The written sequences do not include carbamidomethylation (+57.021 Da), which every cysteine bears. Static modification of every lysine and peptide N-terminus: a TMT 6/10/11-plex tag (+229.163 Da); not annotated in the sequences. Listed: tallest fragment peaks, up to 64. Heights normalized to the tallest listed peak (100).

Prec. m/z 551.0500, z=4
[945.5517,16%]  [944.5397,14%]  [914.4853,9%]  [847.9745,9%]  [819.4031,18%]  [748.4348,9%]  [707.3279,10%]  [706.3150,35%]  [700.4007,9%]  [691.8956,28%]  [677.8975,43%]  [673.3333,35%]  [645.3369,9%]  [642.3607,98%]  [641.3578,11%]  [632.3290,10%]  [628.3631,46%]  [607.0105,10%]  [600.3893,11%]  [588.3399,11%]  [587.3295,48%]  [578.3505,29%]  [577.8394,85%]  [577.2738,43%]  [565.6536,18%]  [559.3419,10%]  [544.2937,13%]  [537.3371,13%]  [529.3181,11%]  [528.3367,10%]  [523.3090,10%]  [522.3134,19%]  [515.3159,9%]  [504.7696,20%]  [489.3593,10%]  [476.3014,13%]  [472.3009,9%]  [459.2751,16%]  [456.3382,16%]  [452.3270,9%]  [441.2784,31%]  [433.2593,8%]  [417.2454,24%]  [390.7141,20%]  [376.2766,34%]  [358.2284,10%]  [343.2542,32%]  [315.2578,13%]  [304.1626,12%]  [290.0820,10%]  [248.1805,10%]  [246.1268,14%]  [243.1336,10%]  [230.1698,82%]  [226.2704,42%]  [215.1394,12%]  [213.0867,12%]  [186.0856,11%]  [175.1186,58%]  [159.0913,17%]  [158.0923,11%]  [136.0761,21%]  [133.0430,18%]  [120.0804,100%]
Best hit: LISGVSRPDEVLECIER (0.99)
Mods: only the fixed ones; Chemical formula: C91[13C]4H162N25[15N]O31S; Theoretical neutral mass: 2200.1725 Da; Mass error: -0.7 ppm; Intensity explained: 40%; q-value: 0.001; Precursor neutral mass: 2200.171 Da; Stretches of unproven order: S3-G4, V5-D9
Annotation:
[945.5517,16%][unknown]  [944.5397,14%][unknown]  [914.4853,9%][unknown]  [847.9745,9%][unknown]  [819.4031,18%][y6]  [748.4348,9%][b12++]  [707.3279,10%][unknown]  [706.3150,35%][y5]  [700.4007,9%][unknown]  [691.8956,28%][b11++]  [677.8975,43%][unknown]  [673.3333,35%][unknown]  [645.3369,9%][unknown]  [642.3607,98%][b10++]  [641.3578,11%][unknown]  [632.3290,10%][unknown]  [628.3631,46%][unknown]  [607.0105,10%][unknown]  [600.3893,11%][b4]  [588.3399,11%][unknown]  [587.3295,48%][unknown]  [578.3505,29%][unknown]  [577.8394,85%][b9++]  [577.2738,43%][y4]  [565.6536,18%][unknown]  [559.3419,10%][unknown]  [544.2937,13%][unknown]  [537.3371,13%][unknown]  [529.3181,11%][unknown]  [528.3367,10%][unknown]  [523.3090,10%][unknown]  [522.3134,19%][unknown]  [515.3159,9%][unknown]  [504.7696,20%][unknown]  [489.3593,10%][unknown]  [476.3014,13%][unknown]  [472.3009,9%][unknown]  [459.2751,16%][unknown]  [456.3382,16%][b2]  [452.3270,9%][unknown]  [441.2784,31%][unknown]  [433.2593,8%][unknown]  [417.2454,24%][y3]  [390.7141,20%][unknown]  [376.2766,34%][unknown]  [358.2284,10%][unknown]  [343.2542,32%][b1]  [315.2578,13%][a1]  [304.1626,12%][y2]  [290.0820,10%][unknown]  [248.1805,10%][unknown]  [246.1268,14%][unknown]  [243.1336,10%][unknown]  [230.1698,82%][cleaved tag]  [226.2704,42%][unknown]  [215.1394,12%][unknown]  [213.0867,12%][unknown]  [186.0856,11%][unknown]  [175.1186,58%][y1]  [159.0913,17%][unknown]  [158.0923,11%][y1-NH3]  [136.0761,21%][unknown]  [133.0430,18%][Imm-C(cam)]  [120.0804,100%][unknown]

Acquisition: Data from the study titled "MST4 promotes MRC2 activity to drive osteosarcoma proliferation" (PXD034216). The sample under study is from Homo sapiens. Experimental condition: strain: SaOS-2; material: osteosarcoma cells; tmt mix: MST4 overexpression and empty vector control, three replicates each. Cleaved with trypsin. The spectra come from Orbitrap Fusion, and fragmentation was by HCD.